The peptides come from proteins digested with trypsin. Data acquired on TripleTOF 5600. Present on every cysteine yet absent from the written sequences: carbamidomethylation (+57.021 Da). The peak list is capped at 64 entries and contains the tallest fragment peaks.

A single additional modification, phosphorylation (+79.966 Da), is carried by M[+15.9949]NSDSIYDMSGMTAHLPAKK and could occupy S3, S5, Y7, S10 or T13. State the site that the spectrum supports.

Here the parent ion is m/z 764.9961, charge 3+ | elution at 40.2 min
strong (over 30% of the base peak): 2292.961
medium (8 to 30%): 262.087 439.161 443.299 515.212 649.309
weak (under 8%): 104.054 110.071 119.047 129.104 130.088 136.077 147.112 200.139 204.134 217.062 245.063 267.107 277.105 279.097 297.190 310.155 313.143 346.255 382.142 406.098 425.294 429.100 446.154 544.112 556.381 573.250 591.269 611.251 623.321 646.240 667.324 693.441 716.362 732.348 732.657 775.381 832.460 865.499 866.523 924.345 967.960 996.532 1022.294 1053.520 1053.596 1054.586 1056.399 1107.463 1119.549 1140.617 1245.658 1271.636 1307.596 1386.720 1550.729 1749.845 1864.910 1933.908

The site that agrees with b4 at 544.112, y16 at 1749.845 and y17 at 1864.910 is S3 and not S5. The site that agrees with b4 at 544.112, y14^2 at 775.381 and y16 at 1749.845 is S3 and not Y7. Compatible with b4 at 544.112, y14^2 at 775.381 and y16 at 1749.845: S3. Not compatible: S10. S3 carries the modification: M[+15.9949]NS[+79.9663]DSIYDMSGMTAHLPAKK.

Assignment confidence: probable, 90%
Close rivals: M[+15.9949]NSDS[+79.9663]IYDMSGMTAHLPAKK, outside chance, 5%
Peak identities (first sequence):
mz,ion
147.112,y1
443.299,y4
556.381,y5
693.441,y6
1053.596,y10
1140.617,y11
1271.636,y12
775.381,y14^2
1749.845,y16
1864.910,y17
262.087,b2
544.112,b4
129.104,y1-H2O
130.088,y1-NH3
1933.908,y18-H3PO4
245.063,b2-NH3
646.240,b6-H3PO4
924.345,b8-H3PO4
732.348,p-H3PO4^3
2292.961,p
297.190,int PAK
104.054,imm. M
110.071,imm. H
136.077,imm. Y